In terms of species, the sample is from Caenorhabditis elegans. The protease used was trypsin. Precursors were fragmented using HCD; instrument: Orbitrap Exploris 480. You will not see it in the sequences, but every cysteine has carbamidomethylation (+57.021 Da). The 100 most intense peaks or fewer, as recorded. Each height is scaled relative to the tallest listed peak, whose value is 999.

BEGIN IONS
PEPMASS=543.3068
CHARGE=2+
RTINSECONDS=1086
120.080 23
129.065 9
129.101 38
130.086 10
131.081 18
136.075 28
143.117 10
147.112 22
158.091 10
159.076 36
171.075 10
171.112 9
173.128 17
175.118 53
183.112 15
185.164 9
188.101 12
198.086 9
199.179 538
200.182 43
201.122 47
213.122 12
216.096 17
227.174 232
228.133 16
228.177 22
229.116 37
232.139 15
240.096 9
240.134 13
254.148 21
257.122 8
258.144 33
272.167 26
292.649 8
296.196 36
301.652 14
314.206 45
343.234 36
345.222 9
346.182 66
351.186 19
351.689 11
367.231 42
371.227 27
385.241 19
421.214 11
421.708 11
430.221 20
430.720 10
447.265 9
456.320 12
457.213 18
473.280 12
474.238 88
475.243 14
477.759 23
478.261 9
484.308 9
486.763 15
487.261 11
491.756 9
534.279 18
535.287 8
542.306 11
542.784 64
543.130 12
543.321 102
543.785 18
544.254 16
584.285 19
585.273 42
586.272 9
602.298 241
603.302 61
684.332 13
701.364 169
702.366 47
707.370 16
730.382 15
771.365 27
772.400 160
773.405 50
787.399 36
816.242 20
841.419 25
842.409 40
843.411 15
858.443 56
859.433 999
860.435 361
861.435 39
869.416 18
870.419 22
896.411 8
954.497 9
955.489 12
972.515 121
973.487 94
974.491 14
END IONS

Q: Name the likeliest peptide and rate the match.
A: ILSAVQQGNR (99%)

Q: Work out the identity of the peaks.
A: 175.12 is y1+; 346.18 is y3+; 474.24 is y4+; 602.30 is y5+; 301.65 is y5++; 701.36 is y6+; 351.19 is y6++; 772.40 is y7+; 859.43 is y8+; 430.22 is y8++; 972.52 is y9+; 486.76 is y9++; 227.17 is b2+; 314.21 is b3+; 385.24 is b4+; 484.31 is b5+; 158.09 is y1-NH3+; 457.21 is y4-NH3+; 585.27 is y5-NH3+; 684.33 is y6-NH3+; 841.42 is y8-H2O+; 842.41 is y8-NH3+; 421.21 is y8-H2O++; 421.71 is y8-NH3++; 954.50 is y9-H2O+; 955.49 is y9-NH3+; 477.76 is y9-H2O++; 296.20 is b3-H2O+; 367.23 is b4-H2O+; 199.18 is a2+; 131.08 is internal SA-CO; 143.12 is internal AV-CO; 159.08 is internal SA; 171.11 is internal AV; 173.13 is internal LS-CO; 183.11 is internal LS-H2O; 201.12 is internal LS; 228.13 is internal VQ; 240.13 is internal SAV-H2O; 257.12 is internal QQ; 258.14 is internal SAV; 371.23 is internal LSAV; 200.18 is a2+ iso1; 228.18 is b2+ iso1; 351.69 is y6++ iso1; 430.72 is y8++ iso1; 475.24 is y4+ iso1; 478.26 is y9-H2O++ iso1; 487.26 is y9++ iso1; 586.27 is y5-NH3+ iso1; 603.30 is y5+ iso1; 702.37 is y6+ iso1; 773.41 is y7+ iso1; 843.41 is y8-NH3+ iso1; 860.44 is y8+ iso1; 861.44 is y8+ iso2

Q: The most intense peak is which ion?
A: m/z 859.433 corresponds to y8+, i.e. the last 8 residues (SAVQQGNR), charge 1+.

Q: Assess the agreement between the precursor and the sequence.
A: The error is +0.1 ppm relative to the theoretical m/z of 543.3067.

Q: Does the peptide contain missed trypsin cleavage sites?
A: No missed cleavages.

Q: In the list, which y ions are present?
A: y1, y3, y4, y5, y6, y7, y8 and y9.